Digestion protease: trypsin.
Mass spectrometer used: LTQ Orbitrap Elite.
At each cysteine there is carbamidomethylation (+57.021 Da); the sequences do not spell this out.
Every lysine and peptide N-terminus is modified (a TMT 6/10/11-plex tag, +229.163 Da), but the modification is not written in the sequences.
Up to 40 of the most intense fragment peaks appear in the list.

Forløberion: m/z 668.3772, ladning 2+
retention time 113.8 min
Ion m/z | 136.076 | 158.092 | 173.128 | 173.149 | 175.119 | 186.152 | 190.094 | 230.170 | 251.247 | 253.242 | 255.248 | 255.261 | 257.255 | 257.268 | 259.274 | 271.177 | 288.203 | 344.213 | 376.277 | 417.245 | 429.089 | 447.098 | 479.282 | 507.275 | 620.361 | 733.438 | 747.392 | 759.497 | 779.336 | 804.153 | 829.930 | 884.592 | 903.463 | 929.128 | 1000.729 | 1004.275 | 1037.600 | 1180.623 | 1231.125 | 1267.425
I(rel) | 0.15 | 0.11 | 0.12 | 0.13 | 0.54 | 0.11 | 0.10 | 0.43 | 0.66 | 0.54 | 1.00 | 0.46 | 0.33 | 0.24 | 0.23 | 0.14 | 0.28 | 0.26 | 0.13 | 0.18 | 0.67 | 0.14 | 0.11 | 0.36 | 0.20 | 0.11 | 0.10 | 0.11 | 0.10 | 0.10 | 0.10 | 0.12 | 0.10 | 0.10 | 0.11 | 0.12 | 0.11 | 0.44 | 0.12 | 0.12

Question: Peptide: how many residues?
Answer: It has 9 residues.

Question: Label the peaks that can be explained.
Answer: 136.076 = imm(Y), 158.092 = y1-NH3, 175.119 = y1, 230.170 = whole tag, 271.177 = y2-NH3, 288.203 = y2, 344.213 = b1, 417.245 = y3, 479.282 = a2, 507.275 = b2, 620.361 = b3, 733.438 = b4

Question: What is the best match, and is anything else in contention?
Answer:
1) NYILADELR [99%]

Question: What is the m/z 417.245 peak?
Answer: The ion y3 accounts for m/z 417.245: the last 3 residues (ELR), charge 1+.